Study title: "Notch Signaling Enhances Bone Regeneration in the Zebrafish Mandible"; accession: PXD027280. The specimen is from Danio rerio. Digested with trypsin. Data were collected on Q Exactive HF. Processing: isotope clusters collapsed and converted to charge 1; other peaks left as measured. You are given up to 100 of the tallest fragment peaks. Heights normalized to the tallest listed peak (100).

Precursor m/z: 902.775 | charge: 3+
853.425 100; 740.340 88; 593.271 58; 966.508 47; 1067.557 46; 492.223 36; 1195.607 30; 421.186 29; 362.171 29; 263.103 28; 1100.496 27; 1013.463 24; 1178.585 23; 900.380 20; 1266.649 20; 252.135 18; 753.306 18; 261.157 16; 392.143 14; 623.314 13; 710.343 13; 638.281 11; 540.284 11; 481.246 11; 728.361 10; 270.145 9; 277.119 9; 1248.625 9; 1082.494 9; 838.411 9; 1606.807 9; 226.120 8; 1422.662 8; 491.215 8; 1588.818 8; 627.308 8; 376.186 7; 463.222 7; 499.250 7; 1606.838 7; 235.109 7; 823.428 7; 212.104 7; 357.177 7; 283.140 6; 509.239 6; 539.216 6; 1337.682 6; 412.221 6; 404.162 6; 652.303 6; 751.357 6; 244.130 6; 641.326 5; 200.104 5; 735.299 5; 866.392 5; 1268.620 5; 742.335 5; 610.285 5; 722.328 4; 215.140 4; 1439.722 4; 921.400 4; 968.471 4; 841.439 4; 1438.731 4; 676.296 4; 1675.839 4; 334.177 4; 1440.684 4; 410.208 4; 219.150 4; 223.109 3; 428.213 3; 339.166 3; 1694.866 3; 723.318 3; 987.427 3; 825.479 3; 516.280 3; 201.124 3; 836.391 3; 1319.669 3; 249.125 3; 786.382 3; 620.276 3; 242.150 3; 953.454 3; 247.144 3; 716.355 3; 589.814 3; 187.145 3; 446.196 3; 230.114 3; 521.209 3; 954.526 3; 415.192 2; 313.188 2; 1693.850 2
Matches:
1. FDVFEDFISPATAAQTLLFTAC[Carbamidomethyl]NK (near certain)
Formula: C124H184N28O38S
Calculated mass: 2705.3047 Da
Intensity explained: 82%
From protein: Importin-7 (ipo7, Q6NYN3)
Residues: 380-403
Protein's organism: Danio rerio
Stretches of unproven order: F1-D2, P10-A11, N23-K24
Matched peaks:
ion	m/z
internal TL-28	187.145
internal AQ	200.104
internal IS	201.124
internal QT-18	212.104
internal TL	215.140
internal VF-28	219.150
internal QT	230.114
a2	235.109
y2-17	244.130
internal VF	247.144
internal FT	249.125
internal PAT-18	252.135
y2	261.157
b2	263.103
internal PAT	270.145
internal FE	277.119
a3	334.177
internal SPAT	357.177
b3	362.171
internal VFE	376.186
internal FED	392.143
y3-17	404.162
internal PATAA	412.221
y3	421.186
internal DFIS	463.222
a4	481.246
internal DVFE	491.215
y4	492.223
b4	509.239
internal FEDF	539.216
y5	593.271
a5	610.285
b5-18	620.276
b5	638.281
y6-18	722.328
y6-17	723.318
b6-18	735.299
y6	740.340
b6	753.306
y7-17	836.391
y7	853.425
b7	900.380
y8	966.508
b8	1013.463
y9	1067.557
b9-18	1082.494
b9	1100.496
y10-17	1178.585
y10	1195.607
y11-18	1248.625
y11	1266.649
y12-18	1319.669
y12	1337.682
b13-18	1422.662
y13	1438.731
y13 M+1	1439.722
b13	1440.684
y15-18	1588.818
y15	1606.838
y16-18	1675.839
y16	1693.850
y16 M+1	1694.866